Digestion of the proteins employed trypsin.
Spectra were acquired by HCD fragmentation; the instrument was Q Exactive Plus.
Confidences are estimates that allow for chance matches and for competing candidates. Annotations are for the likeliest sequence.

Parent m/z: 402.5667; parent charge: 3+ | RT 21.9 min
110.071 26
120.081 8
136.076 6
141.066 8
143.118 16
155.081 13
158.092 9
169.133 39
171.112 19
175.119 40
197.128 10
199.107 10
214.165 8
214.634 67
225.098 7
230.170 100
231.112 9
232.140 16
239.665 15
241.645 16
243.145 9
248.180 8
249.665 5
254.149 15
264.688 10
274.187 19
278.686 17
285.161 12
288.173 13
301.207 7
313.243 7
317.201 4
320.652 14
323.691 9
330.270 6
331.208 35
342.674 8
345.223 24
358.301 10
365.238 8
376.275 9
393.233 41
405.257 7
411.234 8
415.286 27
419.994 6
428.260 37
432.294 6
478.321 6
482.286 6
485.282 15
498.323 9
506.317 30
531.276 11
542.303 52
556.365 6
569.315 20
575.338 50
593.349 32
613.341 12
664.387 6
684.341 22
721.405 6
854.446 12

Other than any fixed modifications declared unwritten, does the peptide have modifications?
Yes. Present: a TMT 6/10/11-plex tag on the N-terminus.

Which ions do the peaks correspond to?
175.119 [y1 +R] | 274.187 [y2 +V] | 331.208 [y3 +G] | 428.260 [y4 +P] | 214.634 [y4++] | 485.282 [y5 +G] | 243.145 [y5++] | 542.303 [y6 +G] | 613.341 [y7 +A] | 393.233 [b1 +[TMT6plex]-Y] | 506.317 [b2 +I] | 593.349 [b3 +S] | 664.387 [b4 +A] | 721.405 [b5 +G] | 158.092 [y1-NH3] | 411.234 [y4-NH3] | 575.338 [b3-H2O] | 365.238 [a1] | 478.321 [a2] | 155.081 [internal-GP] | 254.149 [internal-PGV] | 136.076 [Y immonium] | 230.170 [intact tag]

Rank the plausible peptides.
[TMT6plex]-YISAGGPGVR, 99%

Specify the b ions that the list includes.
b1, b2, b3, b4 and b5.

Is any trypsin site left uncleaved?
None were missed.

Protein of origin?
pyruvate carboxylase (E8L03_04525, A0ABX6NCB6), residues 371 to 380 (not unique: other genes encoding it, 1).

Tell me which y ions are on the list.
y1, y2, y3, y4, y5, y6 and y7.